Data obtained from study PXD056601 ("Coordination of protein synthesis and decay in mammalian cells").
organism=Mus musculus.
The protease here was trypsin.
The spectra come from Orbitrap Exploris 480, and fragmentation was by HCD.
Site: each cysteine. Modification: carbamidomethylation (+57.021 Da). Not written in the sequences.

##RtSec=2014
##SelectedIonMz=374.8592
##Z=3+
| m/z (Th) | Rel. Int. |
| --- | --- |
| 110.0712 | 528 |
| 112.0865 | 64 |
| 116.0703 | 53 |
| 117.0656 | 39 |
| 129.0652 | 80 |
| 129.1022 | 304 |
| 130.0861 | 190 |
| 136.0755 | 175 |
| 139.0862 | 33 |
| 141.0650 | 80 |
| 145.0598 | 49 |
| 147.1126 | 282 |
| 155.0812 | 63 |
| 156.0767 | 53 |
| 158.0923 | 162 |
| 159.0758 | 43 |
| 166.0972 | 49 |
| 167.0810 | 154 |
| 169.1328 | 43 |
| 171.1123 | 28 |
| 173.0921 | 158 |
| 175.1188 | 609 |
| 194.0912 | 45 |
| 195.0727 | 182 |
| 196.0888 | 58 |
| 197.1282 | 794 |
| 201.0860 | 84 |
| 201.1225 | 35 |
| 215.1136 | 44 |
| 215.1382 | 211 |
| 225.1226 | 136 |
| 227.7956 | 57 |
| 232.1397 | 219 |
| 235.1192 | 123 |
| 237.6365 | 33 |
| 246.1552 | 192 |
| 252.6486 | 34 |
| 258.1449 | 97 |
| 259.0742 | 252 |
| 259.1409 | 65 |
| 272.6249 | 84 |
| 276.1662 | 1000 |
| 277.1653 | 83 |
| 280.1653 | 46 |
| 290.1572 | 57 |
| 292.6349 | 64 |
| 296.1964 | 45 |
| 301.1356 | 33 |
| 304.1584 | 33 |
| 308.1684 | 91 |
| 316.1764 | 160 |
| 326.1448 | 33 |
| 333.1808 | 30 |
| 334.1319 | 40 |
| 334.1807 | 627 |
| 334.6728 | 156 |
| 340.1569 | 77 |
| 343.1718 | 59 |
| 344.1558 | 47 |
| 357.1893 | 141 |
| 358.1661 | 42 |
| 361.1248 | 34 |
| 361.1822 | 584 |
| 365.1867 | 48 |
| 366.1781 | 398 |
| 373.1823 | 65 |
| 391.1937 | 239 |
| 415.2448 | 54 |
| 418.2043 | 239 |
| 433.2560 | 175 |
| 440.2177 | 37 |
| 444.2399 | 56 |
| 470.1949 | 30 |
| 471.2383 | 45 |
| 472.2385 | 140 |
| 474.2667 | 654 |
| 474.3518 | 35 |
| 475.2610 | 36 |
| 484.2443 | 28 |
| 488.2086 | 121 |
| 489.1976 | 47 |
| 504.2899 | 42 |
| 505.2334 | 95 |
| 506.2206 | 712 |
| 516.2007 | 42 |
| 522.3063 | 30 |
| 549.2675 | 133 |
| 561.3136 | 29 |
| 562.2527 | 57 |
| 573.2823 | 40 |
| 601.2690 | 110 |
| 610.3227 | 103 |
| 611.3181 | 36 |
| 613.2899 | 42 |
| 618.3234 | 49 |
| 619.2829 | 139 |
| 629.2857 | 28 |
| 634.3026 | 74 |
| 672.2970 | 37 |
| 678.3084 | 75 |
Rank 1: HPVVAGGSGEGR
Est. probability: 99%
Other possibilities: none found
Theoretical neutral mass: 1121.5578 Da
Cleavages seen: 9 of 11
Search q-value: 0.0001
Organism: Mus musculus
Order not fixed by the main ion series: H1-P2
Ion assignments:
mz,ion
175.1188,y1
232.1397,y2
361.1822,y3
418.2043,y4
505.2334,y5
562.2527,y6
619.2829,y7
235.1192,b2
433.2560,b4
504.2899,b5
252.6486,b5(2+)
561.3136,b6
158.0923,y1-17
215.1136,y2-17
343.1718,y3-18
344.1558,y3-17
488.2086,y5-17
272.6249,y6-18(2+)
601.2690,y7-18
301.1356,y7-18(2+)
672.2970,y8-18
484.2443,y11-18(2+)
316.1764,b3-18
415.2448,b4-18
296.1964,internal PVV
110.0712,Imm-H
112.0865,Imm-R-17